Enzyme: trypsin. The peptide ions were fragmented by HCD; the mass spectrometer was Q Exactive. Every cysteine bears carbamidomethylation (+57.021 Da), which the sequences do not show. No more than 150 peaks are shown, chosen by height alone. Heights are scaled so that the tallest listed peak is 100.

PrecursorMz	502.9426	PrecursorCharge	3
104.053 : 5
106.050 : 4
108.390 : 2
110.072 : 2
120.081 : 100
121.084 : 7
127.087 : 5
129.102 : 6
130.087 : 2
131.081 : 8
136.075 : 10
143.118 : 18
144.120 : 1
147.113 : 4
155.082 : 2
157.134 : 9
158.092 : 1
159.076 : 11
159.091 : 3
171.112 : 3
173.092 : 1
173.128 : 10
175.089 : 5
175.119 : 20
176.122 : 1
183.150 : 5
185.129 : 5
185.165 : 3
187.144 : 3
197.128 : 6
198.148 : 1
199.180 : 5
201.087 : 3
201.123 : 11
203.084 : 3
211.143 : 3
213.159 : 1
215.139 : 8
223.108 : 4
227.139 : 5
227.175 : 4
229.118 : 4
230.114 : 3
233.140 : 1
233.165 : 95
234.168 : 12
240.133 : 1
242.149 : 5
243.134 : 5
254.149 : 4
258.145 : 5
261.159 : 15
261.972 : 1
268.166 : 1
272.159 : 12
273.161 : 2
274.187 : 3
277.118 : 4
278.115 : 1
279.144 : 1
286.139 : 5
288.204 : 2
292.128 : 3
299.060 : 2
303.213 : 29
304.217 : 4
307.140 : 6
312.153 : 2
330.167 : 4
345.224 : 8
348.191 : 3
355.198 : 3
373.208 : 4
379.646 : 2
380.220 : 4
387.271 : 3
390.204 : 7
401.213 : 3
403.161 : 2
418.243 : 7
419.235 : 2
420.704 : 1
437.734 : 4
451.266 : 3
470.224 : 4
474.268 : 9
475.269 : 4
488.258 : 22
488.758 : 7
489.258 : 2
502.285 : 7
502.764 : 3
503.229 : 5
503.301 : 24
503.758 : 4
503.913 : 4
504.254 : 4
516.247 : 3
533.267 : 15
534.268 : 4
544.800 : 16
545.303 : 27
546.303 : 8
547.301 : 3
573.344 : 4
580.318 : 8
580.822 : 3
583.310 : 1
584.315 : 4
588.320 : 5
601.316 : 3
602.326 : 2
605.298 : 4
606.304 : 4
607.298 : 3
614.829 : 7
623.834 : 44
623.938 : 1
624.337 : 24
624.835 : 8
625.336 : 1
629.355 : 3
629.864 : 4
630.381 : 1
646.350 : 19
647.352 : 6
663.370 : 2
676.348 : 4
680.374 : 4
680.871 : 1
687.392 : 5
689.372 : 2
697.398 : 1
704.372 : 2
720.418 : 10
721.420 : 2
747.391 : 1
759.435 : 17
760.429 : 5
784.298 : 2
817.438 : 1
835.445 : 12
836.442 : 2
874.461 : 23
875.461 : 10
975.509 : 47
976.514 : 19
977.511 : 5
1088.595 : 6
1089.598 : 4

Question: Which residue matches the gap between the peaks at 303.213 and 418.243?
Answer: The match is aspartate (D): gap 115.030, residue mass 115.027.

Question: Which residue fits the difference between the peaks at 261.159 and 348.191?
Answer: gap=87.032; residue=serine (S); residue mass=87.032

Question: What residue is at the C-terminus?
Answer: Arginine (R).

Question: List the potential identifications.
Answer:
1) FISAITDLLDDKR: 99%

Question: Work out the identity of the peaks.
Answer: 120.081: Imm-F; 121.084: Imm-F iso1; 131.081: int SA-CO; 157.134: int AI-CO; 158.092: y1-NH3; 159.076: int SA; 173.128: int IS-CO; 175.119: y1; 176.122: y1 iso1; 185.129: int AI; 187.144: int IT-CO; 197.128: int IT-H2O; 199.180: int LL-CO; 201.123: int IS; 215.139: int IT; 227.175: int LL; 229.118: int DL; 233.165: a2; 234.168: a2 iso1; 254.149: int ISA-H2O; 261.159: b2; 272.159: int ISA; 273.161: int ISA iso1; 303.213: y2; 304.217: y2 iso1; 312.153: int ITD-H2O; 330.167: int ITD; 348.191: b3; 373.208: int SAIT; 380.220: y6^2+; 401.213: b4-H2O; 418.243: y3; 437.734: y7^2+; 488.258: y8^2+; 488.758: y8^2+ iso1; 489.258: y8^2+ iso2; 533.267: y4; 534.268: y4 iso1; 544.800: y9^2+; 580.318: y10^2+; 580.822: y10^2+ iso1; 614.829: y11-H2O^2+; 623.834: y11^2+; 624.337: y11^2+ iso1; 624.835: y11^2+ iso2; 625.336: y11^2+ iso3; 646.350: y5; 647.352: y5 iso1; 680.374: y12^2+; 680.871: y12^2+ iso1; 759.435: y6; 874.461: y7; 875.461: y7 iso1; 975.509: y8; 976.514: y8 iso1; 977.511: y8 iso2; 1088.595: y9; 1089.598: y9 iso1